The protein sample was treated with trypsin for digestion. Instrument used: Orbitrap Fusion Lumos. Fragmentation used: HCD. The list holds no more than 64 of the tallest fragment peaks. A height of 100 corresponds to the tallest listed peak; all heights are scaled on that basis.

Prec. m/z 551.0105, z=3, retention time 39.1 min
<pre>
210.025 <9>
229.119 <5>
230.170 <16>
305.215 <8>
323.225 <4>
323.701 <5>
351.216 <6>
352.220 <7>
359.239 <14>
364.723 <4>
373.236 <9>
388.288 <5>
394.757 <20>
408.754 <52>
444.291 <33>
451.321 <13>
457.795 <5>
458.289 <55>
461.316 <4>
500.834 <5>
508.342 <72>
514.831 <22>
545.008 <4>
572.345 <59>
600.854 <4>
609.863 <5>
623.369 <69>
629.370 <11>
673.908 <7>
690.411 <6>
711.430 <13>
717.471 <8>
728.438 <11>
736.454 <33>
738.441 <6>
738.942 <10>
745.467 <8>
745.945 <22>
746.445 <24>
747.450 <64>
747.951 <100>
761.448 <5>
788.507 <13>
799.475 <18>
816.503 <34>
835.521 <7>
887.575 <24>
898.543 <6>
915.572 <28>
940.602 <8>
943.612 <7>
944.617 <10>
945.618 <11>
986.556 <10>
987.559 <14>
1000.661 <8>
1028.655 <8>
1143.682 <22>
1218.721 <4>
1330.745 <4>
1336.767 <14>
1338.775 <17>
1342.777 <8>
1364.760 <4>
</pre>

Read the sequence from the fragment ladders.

A neutral mass of 1650.010 Da follows from the precursor at m/z 551.0105 with charge 3+.

Take water plus a proton (19.018) as the start and read the y series from the C-terminus:
y1 451.321: +432.303 = K(+304.21)
y2 508.342: +57.021 = G
y3 623.369: +115.027 = D
y4 736.454: +113.085 = L/I
y5 835.521: +99.067 = V
Going from the last y ion to the whole peptide (MH+): 815.50 = an unresolved gap

Take a proton (1.007) as the start and read the b series from the N-terminus:
b1 461.316: +460.309 = R with the terminal +304.21
b? 745.467: +284.151 = a gap (could be Q + R, in either order)
b? 816.503: +71.036 = A
b? 915.572: +99.069 = V
b? 1028.655: +113.083 = L/I
b? 1143.682: +115.027 = D
From the last b ion to the whole peptide (MH+ - H2O): 489.32 = a gap (could be G + K(+304.21), in either order)

What the steps support is (tmtpro)-R{284.151}AVLDGK(tmtpro); they leave the rest open. L = Leu or Ile.

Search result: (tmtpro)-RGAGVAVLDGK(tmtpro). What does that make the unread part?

284.151 = GAGV (calculated 284.148)
Its calculated mass is 1650.007 Da, and the precursor gives 1650.010.

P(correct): 0.99
Ions assigned:
508.342: y2
623.369: y3
572.345: b9^2+
458.289: b7^2+
408.754: b6^2+
816.503: b6
736.454: y4
915.572: b7
887.575: a7
1143.682: b9
514.831: b8^2+
799.475: b6-NH3
451.321: y1
788.507: a6
728.438: b5-NH3
629.370: b4-NH3
373.236: b5^2+
717.471: a5
1000.661: a8
745.467: b5
1028.655: b8
305.215: tag ion
835.521: y5
898.543: b7-NH3
323.701: b4^2+
229.119: int LD
545.008: p-H2O^3+
461.316: b1
600.854: b10^2+
364.723: b5-NH3^2+